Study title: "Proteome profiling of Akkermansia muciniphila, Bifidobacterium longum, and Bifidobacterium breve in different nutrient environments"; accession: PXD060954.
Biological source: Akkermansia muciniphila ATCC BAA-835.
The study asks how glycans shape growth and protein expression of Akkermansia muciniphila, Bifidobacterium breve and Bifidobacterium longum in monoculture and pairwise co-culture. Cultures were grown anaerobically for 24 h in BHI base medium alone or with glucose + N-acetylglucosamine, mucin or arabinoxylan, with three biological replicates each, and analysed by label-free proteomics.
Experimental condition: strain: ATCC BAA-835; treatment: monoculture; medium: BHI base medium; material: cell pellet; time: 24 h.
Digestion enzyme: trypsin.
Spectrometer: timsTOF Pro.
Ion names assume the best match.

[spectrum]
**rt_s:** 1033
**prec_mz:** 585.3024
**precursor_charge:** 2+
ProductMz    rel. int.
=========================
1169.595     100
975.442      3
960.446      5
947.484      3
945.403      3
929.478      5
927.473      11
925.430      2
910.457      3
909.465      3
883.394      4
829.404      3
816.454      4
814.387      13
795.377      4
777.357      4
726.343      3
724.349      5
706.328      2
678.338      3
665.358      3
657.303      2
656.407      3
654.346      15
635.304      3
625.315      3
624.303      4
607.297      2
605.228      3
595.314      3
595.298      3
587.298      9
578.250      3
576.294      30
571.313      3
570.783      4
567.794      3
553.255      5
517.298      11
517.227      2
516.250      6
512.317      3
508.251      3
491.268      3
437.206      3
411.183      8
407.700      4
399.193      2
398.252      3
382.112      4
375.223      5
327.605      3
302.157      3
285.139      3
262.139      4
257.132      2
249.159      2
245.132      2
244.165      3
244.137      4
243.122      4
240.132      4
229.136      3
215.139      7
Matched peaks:
215.14 a2
262.14 y2
375.22 y3
407.70 y7++
411.18 internal-LC[Carbamidomethyl]H
516.25 b4
517.30 y5
576.29 precursor-H2O++
635.30 b5-H2O
654.35 y6
706.33 b6-H2O
724.35 b6
777.36 b7-H2O
795.38 b7
814.39 y7
909.47 y8-H2O
910.46 y8-NH3
927.47 y8
1169.60 precursor
Candidates, best first:
1. EILC[Carbamidomethyl]HAAIDK [99%]
Chemical formula: C50H84N14O16S; Calculated monoisotopic mass: 1168.5910 Da; Matched intensity: 61%; Protein match: Transcriptional regulator, MarR family with acetyltransferase activity (Amuc_0834, B2UQD2); Protein positions: 257-266; Protein's organism: Akkermansia muciniphila; Precursor neutral mass: 1168.590 Da; Order not fixed by the main ion series: E1-I2, D9-K10